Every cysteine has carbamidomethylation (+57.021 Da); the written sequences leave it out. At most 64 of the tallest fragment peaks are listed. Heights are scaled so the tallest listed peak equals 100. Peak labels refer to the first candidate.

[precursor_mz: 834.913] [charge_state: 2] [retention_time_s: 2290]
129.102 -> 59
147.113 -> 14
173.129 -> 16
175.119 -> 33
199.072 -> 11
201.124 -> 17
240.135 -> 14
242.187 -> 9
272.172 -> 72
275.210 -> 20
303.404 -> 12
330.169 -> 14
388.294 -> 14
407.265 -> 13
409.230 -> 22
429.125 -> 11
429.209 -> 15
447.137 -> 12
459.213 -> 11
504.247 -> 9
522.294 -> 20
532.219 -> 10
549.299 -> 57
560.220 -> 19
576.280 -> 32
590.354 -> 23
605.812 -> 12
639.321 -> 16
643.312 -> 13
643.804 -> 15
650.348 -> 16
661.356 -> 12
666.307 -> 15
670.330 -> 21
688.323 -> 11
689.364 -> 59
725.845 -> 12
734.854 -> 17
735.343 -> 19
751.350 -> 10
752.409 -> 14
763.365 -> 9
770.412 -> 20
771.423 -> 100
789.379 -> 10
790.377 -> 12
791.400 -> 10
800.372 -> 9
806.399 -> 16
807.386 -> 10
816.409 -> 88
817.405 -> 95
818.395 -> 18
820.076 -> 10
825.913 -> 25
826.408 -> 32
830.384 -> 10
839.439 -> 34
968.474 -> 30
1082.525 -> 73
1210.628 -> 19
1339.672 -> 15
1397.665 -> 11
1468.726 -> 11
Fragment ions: 175.119 y1, 272.172 y2, 409.230 y3, 639.321 y5, 752.409 y6, 839.439 y7, 968.474 y8, 1082.525 y9, 1210.628 y10, 605.812 y10++, 1339.672 y11, 670.330 y11++, 1468.726 y12, 734.854 y12++, 791.400 y13++, 201.124 b2, 330.169 b3, 459.213 b4, 830.384 b7, 1397.665 b12, 725.845 y12-H2O++, 173.129 a2, 825.913 p-H2O++, 826.408 p-NH3++
Top hit: SLEEKNESLTEHPR
Assignment confidence: 0.99
Other candidates: none
Molecular formula: C69H113N21O27 | Monoisotopic mass: 1667.8115 Da | Matched intensity: 37% | Bond coverage: 12 of 13 | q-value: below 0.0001 | Source protein: Protein SCAF11 (SCAF11, Q99590) | Position in protein: 680-693 | Taxon: Homo sapiens

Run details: Source organism: Homo sapiens. Experimental condition: material: cells; extract: anti-Flag immunoprecipitation. The enzyme used for digestion was trypsin. Precursors were fragmented using HCD; instrument: Q Exactive HF.